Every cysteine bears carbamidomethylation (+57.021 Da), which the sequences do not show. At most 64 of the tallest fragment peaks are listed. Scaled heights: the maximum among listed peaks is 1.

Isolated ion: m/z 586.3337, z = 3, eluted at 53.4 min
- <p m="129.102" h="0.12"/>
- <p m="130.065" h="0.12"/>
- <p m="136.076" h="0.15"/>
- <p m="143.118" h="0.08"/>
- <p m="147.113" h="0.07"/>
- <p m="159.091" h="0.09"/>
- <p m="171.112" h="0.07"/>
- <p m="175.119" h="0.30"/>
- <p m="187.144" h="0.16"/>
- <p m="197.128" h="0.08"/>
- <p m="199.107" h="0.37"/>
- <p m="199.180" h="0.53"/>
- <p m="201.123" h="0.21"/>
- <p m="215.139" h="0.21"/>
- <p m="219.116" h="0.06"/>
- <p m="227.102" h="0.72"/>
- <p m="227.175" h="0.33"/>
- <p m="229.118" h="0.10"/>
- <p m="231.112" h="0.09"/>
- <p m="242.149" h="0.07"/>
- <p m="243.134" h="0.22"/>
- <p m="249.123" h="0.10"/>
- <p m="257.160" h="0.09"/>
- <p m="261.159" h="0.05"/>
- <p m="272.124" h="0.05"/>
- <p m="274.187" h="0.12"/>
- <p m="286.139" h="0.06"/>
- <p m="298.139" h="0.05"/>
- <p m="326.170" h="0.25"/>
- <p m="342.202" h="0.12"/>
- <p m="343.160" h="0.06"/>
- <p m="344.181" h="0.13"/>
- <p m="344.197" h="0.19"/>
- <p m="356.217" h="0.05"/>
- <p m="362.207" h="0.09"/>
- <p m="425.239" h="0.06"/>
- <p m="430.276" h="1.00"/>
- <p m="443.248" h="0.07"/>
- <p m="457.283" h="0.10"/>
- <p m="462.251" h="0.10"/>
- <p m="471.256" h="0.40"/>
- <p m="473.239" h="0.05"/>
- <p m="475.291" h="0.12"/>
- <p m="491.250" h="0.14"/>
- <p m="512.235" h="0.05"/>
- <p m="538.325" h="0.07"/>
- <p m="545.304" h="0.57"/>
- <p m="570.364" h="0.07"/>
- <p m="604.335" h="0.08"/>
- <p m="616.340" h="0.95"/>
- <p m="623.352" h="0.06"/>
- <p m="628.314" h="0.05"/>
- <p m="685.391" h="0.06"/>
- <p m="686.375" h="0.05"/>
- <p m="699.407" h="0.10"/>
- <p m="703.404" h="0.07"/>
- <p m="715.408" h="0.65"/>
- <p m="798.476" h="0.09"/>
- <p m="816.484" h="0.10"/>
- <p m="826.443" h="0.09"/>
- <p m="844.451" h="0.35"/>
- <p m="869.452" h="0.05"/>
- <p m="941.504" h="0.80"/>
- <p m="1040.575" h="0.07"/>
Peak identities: y1 +R = 175.119; y2 +V = 274.187; y4 +GV = 430.276; y5 +D = 545.304; y6 +A = 616.340; y7 +V = 715.408; y8 +E = 844.451; y9 +P = 941.504; y9++ = 471.256; y10 +V = 1040.575; b2 +LL = 227.175; b4 +FT = 475.291; b7 +LEV = 816.484; y2-NH3 = 257.160; y8-H2O = 826.443; y9-H2O++ = 462.251; b4-H2O = 457.283; b5-H2O = 570.364; b6-H2O = 699.407; b7-H2O = 798.476; a2 = 199.180; internal-VA-CO = 143.118; internal-VA = 171.112; internal-TL-CO = 187.144; internal-VP = 197.128; internal-PE-CO = 199.107; internal-EV-CO = 201.123; internal-TL = 215.139; internal-PE = 227.102; internal-EV = 229.118; internal-FT-H2O = 231.112; internal-LE = 243.134; internal-FT = 249.123; internal-LF = 261.159; internal-DGV = 272.124; internal-VAD = 286.139; internal-EVP = 326.170; internal-LEV = 342.202; internal-VADG = 343.160; internal-TLE = 344.181; internal-LFT-H2O = 344.197; internal-LFT = 362.207; internal-VPEV = 425.239; internal-TLEV = 443.248; internal-FTLE = 491.250; internal-PEVAD = 512.235
Candidates:
* LLFTLEVPEVADGVVR, 0.99
Modified residues: none
Molecular formula: C81H133N19O24
Mass error: +1.2 ppm
Cleavages seen: 11 of 15
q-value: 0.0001
Organism: Coprothermobacter proteolyticus
Residues the ladder does not order: F3-T4, L5-E6, G13-V14

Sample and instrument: Conditions of this sample: organism: SEM1b microbial consortium (Ruminiclostridium thermocellum, Coprothermobacter proteolyticus, Methanothermobacter thermautotrophicus and others); material: cells from culture; medium: spruce cellulose medium; time: 13 h. Proteins were proteolysed with trypsin. The spectra come from Q Exactive, and fragmentation was by HCD.